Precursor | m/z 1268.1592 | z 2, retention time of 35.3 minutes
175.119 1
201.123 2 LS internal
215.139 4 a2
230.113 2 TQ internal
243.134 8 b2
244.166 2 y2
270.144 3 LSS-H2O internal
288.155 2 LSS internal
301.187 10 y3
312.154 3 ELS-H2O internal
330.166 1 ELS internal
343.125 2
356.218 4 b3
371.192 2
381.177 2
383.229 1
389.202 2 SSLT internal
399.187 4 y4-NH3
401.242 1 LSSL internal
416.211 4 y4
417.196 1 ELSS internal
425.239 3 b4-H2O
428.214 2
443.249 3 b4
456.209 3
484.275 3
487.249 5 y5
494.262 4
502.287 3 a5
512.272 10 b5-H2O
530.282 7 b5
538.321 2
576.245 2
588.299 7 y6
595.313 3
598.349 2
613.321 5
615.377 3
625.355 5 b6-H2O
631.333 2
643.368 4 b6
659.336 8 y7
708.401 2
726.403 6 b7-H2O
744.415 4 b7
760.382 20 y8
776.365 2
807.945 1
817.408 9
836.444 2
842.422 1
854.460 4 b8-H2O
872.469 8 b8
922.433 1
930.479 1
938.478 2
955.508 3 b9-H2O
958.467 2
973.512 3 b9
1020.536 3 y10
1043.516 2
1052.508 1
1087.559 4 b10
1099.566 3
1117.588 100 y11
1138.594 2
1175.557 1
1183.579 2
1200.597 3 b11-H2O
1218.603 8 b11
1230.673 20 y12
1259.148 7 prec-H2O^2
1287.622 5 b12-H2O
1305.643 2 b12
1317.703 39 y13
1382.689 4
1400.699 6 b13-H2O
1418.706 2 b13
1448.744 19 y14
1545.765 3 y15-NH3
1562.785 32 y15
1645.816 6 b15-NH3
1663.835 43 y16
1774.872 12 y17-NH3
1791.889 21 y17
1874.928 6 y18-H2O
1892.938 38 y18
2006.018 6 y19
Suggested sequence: IELSSLTQTNMSLPFITATADGPK
Estimated probability: 99%
Also possible: none
PTMs: none
Chemical formula: C111H183N27O38S
Calculated mass: 2534.2938 Da
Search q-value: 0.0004
Neutral mass: 2534.304 Da

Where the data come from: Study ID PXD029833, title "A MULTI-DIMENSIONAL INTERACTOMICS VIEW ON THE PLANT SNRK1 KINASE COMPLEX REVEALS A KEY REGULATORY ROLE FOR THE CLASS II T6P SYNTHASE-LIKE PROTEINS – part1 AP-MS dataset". The specimen is from Arabidopsis thaliana. Proteins were cut into peptides with trypsin.